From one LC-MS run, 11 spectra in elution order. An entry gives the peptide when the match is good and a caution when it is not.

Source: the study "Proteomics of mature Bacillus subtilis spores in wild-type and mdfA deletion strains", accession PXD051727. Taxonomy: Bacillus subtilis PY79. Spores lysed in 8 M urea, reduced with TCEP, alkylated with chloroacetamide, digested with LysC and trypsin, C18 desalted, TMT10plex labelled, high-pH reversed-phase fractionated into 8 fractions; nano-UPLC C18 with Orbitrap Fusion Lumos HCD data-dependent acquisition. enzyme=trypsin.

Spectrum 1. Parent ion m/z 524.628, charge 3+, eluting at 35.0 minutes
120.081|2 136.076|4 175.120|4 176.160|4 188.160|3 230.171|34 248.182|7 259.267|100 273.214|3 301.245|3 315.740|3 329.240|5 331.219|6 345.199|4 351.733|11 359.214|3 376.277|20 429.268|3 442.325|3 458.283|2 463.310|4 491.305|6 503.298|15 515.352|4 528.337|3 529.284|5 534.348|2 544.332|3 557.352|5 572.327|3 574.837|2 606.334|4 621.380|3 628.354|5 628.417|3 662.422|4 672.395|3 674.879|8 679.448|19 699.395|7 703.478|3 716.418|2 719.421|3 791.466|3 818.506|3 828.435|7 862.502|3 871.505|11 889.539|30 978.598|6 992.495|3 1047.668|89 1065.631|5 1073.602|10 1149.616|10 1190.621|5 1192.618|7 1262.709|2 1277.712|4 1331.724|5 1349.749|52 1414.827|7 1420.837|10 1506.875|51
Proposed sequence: (+229.16)-EM(+15.99)SVAEFRK(+229.16) isolated at M+1
Certainty: 80%
Could also be: another sequence or form (confidence 20%)
Marked peaks: 376.277 = y1 +K(+229.16); 679.448 = y3 +FR; 978.598 = y6 +VAE; 1065.631 = y7 +S; 359.214 = b1 +(+229.16)-E; 515.352 = y2-17; 662.422 = y3-17; 791.466 = y4-17; 862.502 = y5-17; 529.284 = b3-64; 628.354 = b4-64; 699.395 = b5-64; 828.435 = b6-64; 331.219 = a1; 120.081 = imm F; 230.171 = tag ion

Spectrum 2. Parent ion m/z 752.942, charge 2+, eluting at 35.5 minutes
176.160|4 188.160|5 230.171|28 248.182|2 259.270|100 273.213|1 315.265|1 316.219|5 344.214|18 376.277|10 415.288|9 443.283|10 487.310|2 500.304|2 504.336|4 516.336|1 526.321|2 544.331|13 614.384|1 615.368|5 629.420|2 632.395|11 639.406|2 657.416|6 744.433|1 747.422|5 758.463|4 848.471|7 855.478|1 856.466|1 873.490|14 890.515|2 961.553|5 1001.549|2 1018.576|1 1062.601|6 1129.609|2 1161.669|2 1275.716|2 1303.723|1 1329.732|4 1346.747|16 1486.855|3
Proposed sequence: (+229.16)-NVTLTDQQK(+229.16)
Certainty: 99%
Could also be: n/a
Elemental formula: C59[13C]8H115N15[15N]2O21
From protein: Uncharacterized protein YckD (yckD, P42402)
Marked peaks: 376.277 = y1 +K(+229.16); 504.336 = y2 +Q; 632.395 = y3 +Q; 747.422 = y4 +D; 848.471 = y5 +T; 961.553 = y6 +L; 1062.601 = y7 +T; 1161.669 = y8 +V; 344.214 = b1 +(+229.16)-N; 443.283 = b2 +V; 544.331 = b3 +T; 657.416 = b4 +L; 758.463 = b5 +T; 873.490 = b6 +D; 1001.549 = b7 +Q; 1129.609 = b8 +Q; 487.310 = y2-17; 614.384 = y3-18; 615.368 = y3-17; 526.321 = b3-18; 639.406 = b4-18; 855.478 = b6-18; 856.466 = b6-17; 316.219 = a1; 415.288 = a2; 516.336 = a3; 629.420 = a4; 744.433 = p-17^2+; 230.171 = tag ion

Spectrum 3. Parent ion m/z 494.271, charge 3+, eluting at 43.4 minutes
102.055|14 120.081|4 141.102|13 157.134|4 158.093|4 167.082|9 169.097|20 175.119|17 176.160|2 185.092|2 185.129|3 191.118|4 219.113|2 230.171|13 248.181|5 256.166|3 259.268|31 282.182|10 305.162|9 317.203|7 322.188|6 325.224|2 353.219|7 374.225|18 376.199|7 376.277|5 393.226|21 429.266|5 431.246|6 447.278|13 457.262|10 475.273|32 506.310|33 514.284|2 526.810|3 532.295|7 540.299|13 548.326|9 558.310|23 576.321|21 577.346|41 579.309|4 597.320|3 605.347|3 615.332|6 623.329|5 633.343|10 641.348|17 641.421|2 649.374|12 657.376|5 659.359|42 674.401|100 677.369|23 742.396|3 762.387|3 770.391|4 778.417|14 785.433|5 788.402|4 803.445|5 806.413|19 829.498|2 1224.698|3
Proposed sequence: (+229.16)-SGTTTEPAIAFR isolated at M+1
Certainty: 99%
Could also be: n/a
Elemental formula: C62[13C]4H107N16[15N]O21
From protein: Glucose-6-phosphate isomerase (pgi, P80860)
Marked peaks: 175.119 = y1 +R; 322.188 = y2 +F; 393.226 = y3 +A; 506.310 = y4 +I; 577.346 = y5 +A; 674.401 = y6 +P; 803.445 = y7 +E; 317.203 = b1 +(+229.16)-S; 374.225 = b2 +G; 475.273 = b3 +T; 576.321 = b4 +T; 677.369 = b5 +T; 806.413 = b6 +E; 158.093 = y1-17; 305.162 = y2-17; 376.199 = y3-17; 657.376 = y6-17; 785.433 = y7-18; 457.262 = b3-18; 558.310 = b4-18; 659.359 = b5-18; 788.402 = b6-18; 447.278 = a3; 548.326 = a4; 649.374 = a5; 778.417 = a6; 141.102 = internal-PA-28; 157.134 = internal-AI-28; 169.097 = internal-PA; 185.129 = internal-AI; 191.118 = internal-AF-28; 219.113 = internal-AF; 256.166 = internal-AIA; 282.182 = internal-PAI; 353.219 = internal-PAIA; 102.055 = imm E; 120.081 = imm F; 230.171 = tag ion

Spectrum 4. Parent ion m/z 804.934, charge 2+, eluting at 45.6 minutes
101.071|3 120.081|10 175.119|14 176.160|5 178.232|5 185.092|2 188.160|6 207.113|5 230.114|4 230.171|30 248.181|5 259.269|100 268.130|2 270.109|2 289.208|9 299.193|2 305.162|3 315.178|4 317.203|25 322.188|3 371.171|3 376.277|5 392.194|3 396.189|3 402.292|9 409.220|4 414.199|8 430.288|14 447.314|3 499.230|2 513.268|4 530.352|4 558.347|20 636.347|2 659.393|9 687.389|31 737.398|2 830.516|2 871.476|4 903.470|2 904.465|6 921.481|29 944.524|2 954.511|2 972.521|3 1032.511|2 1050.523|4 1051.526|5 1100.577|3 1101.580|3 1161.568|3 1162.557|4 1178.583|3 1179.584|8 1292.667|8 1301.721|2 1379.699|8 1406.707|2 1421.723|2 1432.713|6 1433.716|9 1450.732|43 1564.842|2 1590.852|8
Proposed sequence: (+229.16)-SIQEPSTQVSFR isolated at M+1
Certainty: 99%
Could also be: n/a
Elemental formula: C67[13C]4H115N18[15N]O23
From protein: Spore germination protein KA (gerKA, P49939)
Marked peaks: 175.119 = y1 +R; 322.188 = y2 +F; 409.220 = y3 +S; 636.347 = y5 +QV; 737.398 = y6 +T; 921.481 = y8 +PS; 1050.523 = y9 +E; 1178.583 = y10 +Q; 317.203 = b1 +(+229.16)-S; 430.288 = b2 +I; 558.347 = b3 +Q; 687.389 = b4 +E; 871.476 = b6 +PS; 972.521 = b7 +T; 1100.577 = b8 +Q; 305.162 = y2-17; 392.194 = y3-17; 903.470 = y8-18; 1032.511 = y9-18; 954.511 = b7-18; 289.208 = a1; 402.292 = a2; 530.352 = a3; 659.393 = a4; 944.524 = a7; 414.199 = internal-PSTQ; 513.268 = internal-PSTQV; 101.071 = imm Q; 120.081 = imm F; 230.171 = tag ion; 1051.526 = y9 13C; 1101.580 = b8 13C; 1179.584 = y10 13C

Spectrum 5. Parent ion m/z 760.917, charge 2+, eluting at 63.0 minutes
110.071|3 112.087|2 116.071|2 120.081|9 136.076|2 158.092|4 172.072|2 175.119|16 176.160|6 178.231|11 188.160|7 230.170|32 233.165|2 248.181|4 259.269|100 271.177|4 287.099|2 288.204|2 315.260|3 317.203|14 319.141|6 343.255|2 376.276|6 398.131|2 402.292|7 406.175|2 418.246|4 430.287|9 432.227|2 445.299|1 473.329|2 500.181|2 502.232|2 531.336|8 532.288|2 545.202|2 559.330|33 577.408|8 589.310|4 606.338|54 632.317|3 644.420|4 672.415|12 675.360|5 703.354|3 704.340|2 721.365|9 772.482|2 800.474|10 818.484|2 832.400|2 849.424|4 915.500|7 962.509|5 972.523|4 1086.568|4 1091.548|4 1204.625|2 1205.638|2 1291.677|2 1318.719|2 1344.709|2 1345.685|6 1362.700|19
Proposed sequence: (+229.16)-SIEIQN(+0.98)GNFLR
Certainty: 99%
Could also be: n/a
Elemental formula: C64[13C]4H110N17[15N]O21
From protein: Purine biosynthesis transcriptional repressor PurR (purR, P37551)
Marked peaks: 175.119 = y1 +R; 288.204 = y2 +L; 606.338 = y5 +GNF; 721.365 = y6 +N(+0.98); 849.424 = y7 +Q; 962.509 = y8 +I; 1091.548 = y9 +E; 1204.625 = y10 +I; 317.203 = b1 +(+229.16)-S; 430.287 = b2 +I; 559.330 = b3 +E; 672.415 = b4 +I; 800.474 = b5 +Q; 915.500 = b6 +N(+0.98); 972.523 = b7 +G; 1086.568 = b8 +N; 158.092 = y1-17; 271.177 = y2-17; 418.246 = y3-17; 532.288 = y4-17; 589.310 = y5-17; 704.340 = y6-17; 832.400 = y7-17; 402.292 = a2; 531.336 = a3; 644.420 = a4; 772.482 = a5; 172.072 = internal-GN; 287.099 = internal-N(+0.98)GN; 319.141 = internal-GNF; 432.227 = internal-GNFL; 112.087 = imm R-17; 120.081 = imm F; 230.170 = tag ion; 1205.638 = y10 13C

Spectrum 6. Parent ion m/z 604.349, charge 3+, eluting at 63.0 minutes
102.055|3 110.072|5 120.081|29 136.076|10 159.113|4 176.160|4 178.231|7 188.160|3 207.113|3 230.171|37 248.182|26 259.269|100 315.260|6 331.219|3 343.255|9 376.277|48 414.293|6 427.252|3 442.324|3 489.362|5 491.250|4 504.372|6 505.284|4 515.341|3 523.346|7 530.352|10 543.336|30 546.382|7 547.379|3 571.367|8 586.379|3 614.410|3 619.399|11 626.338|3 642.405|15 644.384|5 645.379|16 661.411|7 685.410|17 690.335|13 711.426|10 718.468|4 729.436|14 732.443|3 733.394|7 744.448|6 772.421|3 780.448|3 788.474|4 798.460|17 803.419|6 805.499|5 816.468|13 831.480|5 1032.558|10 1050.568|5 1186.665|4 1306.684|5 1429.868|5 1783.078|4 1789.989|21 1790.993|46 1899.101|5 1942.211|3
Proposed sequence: (+229.16)-TPM(+15.99)DIIYAN(+0.98)GIK(+229.16)
Certainty: 70%
Could also be: another sequence or form (confidence 30%)
Marked peaks: 376.277 = y1 +K(+229.16); 489.362 = y2 +I; 546.382 = y3 +G; 661.411 = y4 +N(+0.98); 732.443 = y5 +A; 331.219 = b1 +(+229.16)-T; 690.335 = b4 +PM(+15.99)D; 803.419 = b5 +I; 644.384 = y4-17; 626.338 = b4-64; 136.076 = imm Y; 230.171 = tag ion

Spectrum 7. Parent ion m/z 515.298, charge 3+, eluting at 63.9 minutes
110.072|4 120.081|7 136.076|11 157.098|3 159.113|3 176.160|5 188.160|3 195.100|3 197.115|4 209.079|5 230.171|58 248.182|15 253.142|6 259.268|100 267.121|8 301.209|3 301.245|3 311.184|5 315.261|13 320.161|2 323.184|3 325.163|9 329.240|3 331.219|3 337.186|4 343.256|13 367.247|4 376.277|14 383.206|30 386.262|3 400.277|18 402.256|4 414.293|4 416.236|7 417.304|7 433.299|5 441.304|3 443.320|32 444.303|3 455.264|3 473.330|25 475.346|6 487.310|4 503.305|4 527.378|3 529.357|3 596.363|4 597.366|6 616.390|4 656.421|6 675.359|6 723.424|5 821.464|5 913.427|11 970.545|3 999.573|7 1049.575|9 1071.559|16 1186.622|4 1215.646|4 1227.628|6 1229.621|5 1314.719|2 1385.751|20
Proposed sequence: (+229.16)-VLSYELDPK(+229.16) + a sodium ion in place of a proton (+21.982 Da) (site open)
Certainty: 40%
Could also be: another sequence or form (confidence 60%)
Marked peaks: 376.277 = y1 +K(+229.16); 473.330 = y2 +P; 723.424 = y4 +LD(+21.98); 1215.646 = y8; 329.240 = b1 +(+229.16)-V; 529.357 = b3 +LS; 821.464 = b5 +YE; 1071.559 = b7 +LD(+21.98); 301.245 = a1; 136.076 = imm Y; 230.171 = tag ion

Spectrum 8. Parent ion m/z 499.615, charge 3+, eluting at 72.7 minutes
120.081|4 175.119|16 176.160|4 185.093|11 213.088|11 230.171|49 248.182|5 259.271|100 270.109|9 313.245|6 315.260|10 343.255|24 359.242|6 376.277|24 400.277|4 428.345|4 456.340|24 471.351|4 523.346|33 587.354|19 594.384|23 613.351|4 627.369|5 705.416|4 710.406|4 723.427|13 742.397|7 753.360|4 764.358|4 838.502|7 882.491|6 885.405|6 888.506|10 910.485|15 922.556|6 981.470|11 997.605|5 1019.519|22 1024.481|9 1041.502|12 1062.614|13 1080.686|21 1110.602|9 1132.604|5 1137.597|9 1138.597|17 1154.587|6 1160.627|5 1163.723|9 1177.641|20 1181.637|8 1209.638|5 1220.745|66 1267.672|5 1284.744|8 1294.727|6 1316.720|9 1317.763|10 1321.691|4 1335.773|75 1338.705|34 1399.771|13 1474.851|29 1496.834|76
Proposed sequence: (+229.16)-LIPYGDVEALR and a sodium ion in place of a proton (+21.982 Da), position not fixed by the fragments
Certainty: 90%
Could also be: n/a
From protein: Ornithine aminotransferase (rocD, P38021)
Marked peaks: 175.119 = y1 +R; 359.242 = y3 +AL; 587.354 = y5 +VE; 1041.502 = y9; 1154.587 = y10 +I; 343.255 = b1 +(+229.16)-L; 456.340 = b2 +I; 910.485 = b6; 1138.597 = b8 +VE; 1209.638 = b9 +A; 764.358 = y7-17; 1024.481 = y9-17; 315.260 = a1; 428.345 = a2; 882.491 = a6; 1110.602 = a8; 1181.637 = a9; 1496.834 = p; 230.171 = tag ion

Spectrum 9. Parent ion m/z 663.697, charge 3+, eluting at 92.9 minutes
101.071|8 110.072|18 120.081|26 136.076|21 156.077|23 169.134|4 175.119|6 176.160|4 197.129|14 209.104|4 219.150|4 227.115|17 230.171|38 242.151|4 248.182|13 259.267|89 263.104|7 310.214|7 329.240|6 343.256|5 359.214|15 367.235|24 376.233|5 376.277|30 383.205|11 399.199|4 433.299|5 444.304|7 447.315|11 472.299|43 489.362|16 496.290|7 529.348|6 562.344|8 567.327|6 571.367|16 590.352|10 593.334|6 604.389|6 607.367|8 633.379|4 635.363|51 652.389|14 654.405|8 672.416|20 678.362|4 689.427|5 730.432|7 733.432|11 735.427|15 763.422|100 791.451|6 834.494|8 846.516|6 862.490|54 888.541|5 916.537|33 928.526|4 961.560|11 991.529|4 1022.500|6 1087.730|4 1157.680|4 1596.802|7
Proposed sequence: (+229.16)-EIYQVVFDAQALGVAH
Certainty: 99%
Could also be: n/a
Elemental formula: C89[13C]4H142N21[15N]O26
From protein: Uncharacterized peptidase YqhT (yqhT, P54518)
Marked peaks: 156.077 = y1 +H; 227.115 = y2 +A; 383.205 = y4 +GV; 496.290 = y5 +L; 567.327 = y6 +A; 359.214 = b1 +(+229.16)-E; 472.299 = b2 +I; 635.363 = b3 +Y; 763.422 = b4 +Q; 862.490 = b5 +V; 961.560 = b6 +V; 209.104 = y2-18; 678.362 = y7-17; 444.304 = a2; 607.367 = a3; 735.427 = a4; 834.494 = a5; 242.151 = internal-ALG; 263.104 = internal-FD; 101.071 = imm Q; 110.072 = imm H; 120.081 = imm F; 136.076 = imm Y; 230.171 = tag ion

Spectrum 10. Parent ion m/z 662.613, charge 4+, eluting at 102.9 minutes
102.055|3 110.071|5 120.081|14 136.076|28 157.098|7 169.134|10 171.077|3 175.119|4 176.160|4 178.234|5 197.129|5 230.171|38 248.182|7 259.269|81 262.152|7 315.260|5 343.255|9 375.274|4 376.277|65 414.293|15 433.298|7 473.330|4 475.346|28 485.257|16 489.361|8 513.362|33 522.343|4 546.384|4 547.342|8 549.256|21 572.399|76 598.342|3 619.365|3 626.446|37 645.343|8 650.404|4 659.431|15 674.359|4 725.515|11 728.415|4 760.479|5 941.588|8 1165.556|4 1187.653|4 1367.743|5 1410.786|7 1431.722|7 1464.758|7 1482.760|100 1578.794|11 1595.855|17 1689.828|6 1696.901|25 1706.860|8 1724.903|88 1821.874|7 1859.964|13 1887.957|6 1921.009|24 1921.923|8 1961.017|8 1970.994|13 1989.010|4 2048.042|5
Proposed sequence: (+229.16)-IAVLVTDQFEDIEYTSPVK(+229.16) + a sodium ion in place of a proton (+21.982 Da) (site open)
Certainty: 90%
Could also be: n/a
From protein: Putative cysteine protease YraA (yraA, O06006)
Marked peaks: 376.277 = y1 +K(+229.16); 475.346 = y2 +V; 572.399 = y3 +P; 659.431 = y4 +S; 760.479 = y5 +T; 1431.722 = y10; 1578.794 = y11 +F; 1706.860 = y12 +Q; 1821.874 = y13 +D; 343.255 = b1 +(+229.16)-I; 414.293 = b2 +A; 513.362 = b3 +V; 626.446 = b4 +L; 725.515 = b5 +V; 941.588 = b7 +TD; 1367.743 = b10 +QFE(+21.98); 1482.760 = b11 +D; 1595.855 = b12 +I; 1724.903 = b13 +E; 1887.957 = b14 +Y; 1989.010 = b15 +T; 1689.828 = y12-17; 1464.758 = b11-18; 1970.994 = b15-18; 315.260 = a1; 1696.901 = a13; 1859.964 = a14; 1961.017 = a15; 169.134 = internal-PV-28; 197.129 = internal-PV; 102.055 = imm E; 120.081 = imm F; 136.076 = imm Y; 230.171 = tag ion

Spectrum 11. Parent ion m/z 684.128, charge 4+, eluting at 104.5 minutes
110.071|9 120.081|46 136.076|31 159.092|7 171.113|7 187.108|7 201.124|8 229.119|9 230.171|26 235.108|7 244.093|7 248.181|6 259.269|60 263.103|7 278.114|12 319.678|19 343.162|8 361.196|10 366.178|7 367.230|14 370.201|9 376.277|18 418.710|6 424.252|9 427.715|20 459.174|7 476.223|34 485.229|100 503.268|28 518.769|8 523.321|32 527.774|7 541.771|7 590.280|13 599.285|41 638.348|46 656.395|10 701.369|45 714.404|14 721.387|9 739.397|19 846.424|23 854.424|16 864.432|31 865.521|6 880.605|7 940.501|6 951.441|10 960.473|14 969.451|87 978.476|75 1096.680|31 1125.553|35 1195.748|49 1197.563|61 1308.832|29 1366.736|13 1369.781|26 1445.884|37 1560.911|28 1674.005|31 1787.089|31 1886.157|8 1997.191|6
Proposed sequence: LGGDDFDQVIIDHLVSEFK(+229.16)K(+229.16)
Certainty: 99%
Could also be: n/a
Elemental formula: C119[13C]8H199N27[15N]2O37
From protein: Chaperone protein DnaK (dnaK, P17820)
Marked peaks: 376.277 = y1 +K(+229.16); 880.605 = y3 +FK(+229.16); 1096.680 = y5 +SE; 1195.748 = y6 +V; 1308.832 = y7 +L; 1445.884 = y8 +H; 1560.911 = y9 +D; 1674.005 = y10 +I; 1787.089 = y11 +I; 1886.157 = y12 +V; 171.113 = b2 +LG; 343.162 = b4 +GD; 1997.191 = y13-17; 854.424 = b16-17^2+; 366.178 = internal-IDH; 110.071 = imm H; 120.081 = imm F; 230.171 = tag ion